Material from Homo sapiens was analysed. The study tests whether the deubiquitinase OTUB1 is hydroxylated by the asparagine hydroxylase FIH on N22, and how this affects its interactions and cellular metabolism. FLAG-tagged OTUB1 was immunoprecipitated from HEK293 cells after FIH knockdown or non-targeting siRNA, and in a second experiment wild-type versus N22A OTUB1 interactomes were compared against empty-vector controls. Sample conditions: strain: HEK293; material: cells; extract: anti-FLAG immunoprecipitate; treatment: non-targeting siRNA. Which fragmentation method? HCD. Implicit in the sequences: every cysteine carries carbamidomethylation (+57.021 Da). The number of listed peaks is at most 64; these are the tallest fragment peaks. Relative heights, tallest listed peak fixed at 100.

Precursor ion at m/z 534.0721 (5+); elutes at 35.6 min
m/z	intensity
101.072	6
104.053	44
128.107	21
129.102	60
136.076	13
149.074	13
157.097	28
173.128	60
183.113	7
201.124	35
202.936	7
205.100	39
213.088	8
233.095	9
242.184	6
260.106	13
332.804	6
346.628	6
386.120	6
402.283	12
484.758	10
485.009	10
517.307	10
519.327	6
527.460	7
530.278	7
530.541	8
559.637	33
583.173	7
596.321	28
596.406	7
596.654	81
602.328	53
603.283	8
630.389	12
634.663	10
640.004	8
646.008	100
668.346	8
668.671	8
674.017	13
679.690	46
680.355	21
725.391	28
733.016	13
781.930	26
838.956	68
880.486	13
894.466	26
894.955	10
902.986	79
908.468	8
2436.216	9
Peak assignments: 101.07 -> imm(Q), 104.05 -> imm(M), 136.08 -> imm(Y), 205.10 -> internal TM-CO, 233.10 -> internal TM, 242.18 -> internal KI, 260.11 -> internal MQ, 402.28 -> y3, 517.31 -> y4, 559.64 -> y14 3+, 602.33 -> y15 3+, 630.39 -> y5, 646.01 -> y16 3+, 679.69 -> y17 3+, 725.39 -> y12 2+, 781.93 -> y13 2+, 838.96 -> y14 2+, 880.49 -> y7, 894.47 -> y15-NH3 2+, 902.99 -> y15 2+
Suggested sequence: SGN[Deamidated]EKITMQNLNDRLASYLDKVR (prob. 65%); or SGNEKITMQNLNDRLASYLDKVR picked at isotope +1 (prob. 20%)
Source protein: Keratin, type I cytoskeletal 15 (KRT15, P19012)